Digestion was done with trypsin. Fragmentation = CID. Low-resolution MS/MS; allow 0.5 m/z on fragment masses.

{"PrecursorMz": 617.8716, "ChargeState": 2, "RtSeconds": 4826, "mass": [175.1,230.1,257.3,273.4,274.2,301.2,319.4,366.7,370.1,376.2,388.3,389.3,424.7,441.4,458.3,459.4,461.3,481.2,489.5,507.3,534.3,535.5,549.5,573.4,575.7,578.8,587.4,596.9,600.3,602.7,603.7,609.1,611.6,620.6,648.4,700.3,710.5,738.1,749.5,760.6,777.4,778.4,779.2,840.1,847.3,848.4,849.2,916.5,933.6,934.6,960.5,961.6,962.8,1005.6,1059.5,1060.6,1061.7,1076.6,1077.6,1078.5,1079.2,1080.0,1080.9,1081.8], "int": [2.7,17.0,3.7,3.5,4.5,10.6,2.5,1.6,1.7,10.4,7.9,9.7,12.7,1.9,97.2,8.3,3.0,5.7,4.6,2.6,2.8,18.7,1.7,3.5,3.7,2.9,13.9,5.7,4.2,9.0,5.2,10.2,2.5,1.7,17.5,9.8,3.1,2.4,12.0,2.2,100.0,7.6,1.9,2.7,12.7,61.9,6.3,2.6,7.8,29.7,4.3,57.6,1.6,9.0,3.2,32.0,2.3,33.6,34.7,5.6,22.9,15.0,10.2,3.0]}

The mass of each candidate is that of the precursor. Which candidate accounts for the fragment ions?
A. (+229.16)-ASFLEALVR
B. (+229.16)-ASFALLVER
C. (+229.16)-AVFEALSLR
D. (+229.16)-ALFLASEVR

The peptide is (+229.16)-ASFLEALVR (A). Matched b and y fragment ions: 17 for A, 9 for B, 4 for C and 6 for D.

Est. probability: 99%
Annotation: y1 +R at 175.1, y2 +V at 274.2, y4 +AL at 458.3, y4^2+ at 230.1, y5 +E at 587.4, y6 +L at 700.3, y7 +F at 847.3, y7^2+ at 424.7, y8 +S at 934.6, b1 +(+229.16)-A at 301.2, b2 +S at 388.3, b3 +F at 535.5, b4 +L at 648.4, b5 +E at 777.4, b6 +A at 848.4, b7 +L at 961.6, b8 +V at 1060.6, y2-NH3 at 257.3, y8-H2O at 916.5, a1 at 273.4, a3 at 507.3, a5 at 749.5, a7 at 933.6, precursor-H2O^2+ at 609.1, y4 iso1 at 459.4, b5 iso1 at 778.4, b8 iso1 at 1061.7